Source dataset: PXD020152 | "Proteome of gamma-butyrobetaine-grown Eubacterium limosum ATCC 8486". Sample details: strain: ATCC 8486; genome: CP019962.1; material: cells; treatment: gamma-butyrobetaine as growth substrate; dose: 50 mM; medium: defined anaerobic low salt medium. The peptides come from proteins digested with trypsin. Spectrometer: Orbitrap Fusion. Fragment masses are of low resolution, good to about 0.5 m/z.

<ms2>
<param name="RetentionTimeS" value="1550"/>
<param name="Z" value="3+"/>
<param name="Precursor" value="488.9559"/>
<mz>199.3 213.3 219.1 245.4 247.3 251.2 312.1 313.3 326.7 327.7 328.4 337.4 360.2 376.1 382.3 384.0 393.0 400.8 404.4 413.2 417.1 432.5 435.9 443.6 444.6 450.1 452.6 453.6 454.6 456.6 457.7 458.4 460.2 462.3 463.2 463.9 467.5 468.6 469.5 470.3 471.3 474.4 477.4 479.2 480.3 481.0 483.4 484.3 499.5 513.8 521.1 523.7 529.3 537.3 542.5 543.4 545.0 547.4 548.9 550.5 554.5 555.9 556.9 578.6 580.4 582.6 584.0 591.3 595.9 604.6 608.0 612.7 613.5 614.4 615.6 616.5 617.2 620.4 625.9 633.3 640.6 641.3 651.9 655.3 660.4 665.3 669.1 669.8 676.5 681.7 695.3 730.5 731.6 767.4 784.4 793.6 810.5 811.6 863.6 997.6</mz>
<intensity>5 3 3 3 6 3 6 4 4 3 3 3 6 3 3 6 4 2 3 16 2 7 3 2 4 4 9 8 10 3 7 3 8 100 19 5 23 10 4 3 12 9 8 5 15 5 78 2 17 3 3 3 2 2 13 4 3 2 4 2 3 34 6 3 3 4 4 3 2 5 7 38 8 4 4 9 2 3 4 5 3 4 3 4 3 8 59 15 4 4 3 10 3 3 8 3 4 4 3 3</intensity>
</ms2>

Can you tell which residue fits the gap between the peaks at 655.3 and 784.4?
Measured gap 129.1 versus residue mass 129.0: a match to glutamate (E).

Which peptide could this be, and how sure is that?
KLILGGVEIEHTR, probability 99%

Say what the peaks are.
413.2: y3; 462.3: b9++; 483.4: precursor-H2O+++; 499.5: y9++; 542.5: y4; 543.4: y4 isotope; 555.9: y10++; 582.6: b6; 612.7: y11++; 655.3: y5; 669.1: y12++; 681.7: b7; 784.4: y6; 810.5: b8; 997.6: y9

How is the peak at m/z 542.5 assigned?
The ion observed at m/z 542.5 is y4. It represents the last 4 residues (EHTR), charge 1+.

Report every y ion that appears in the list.
y3, y4, y5, y6, y9, y10, y11 and y12.

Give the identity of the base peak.
The peak at m/z 462.3 is assigned to b9++, which represents the first 9 residues (KLILGGVEI), charge 2+.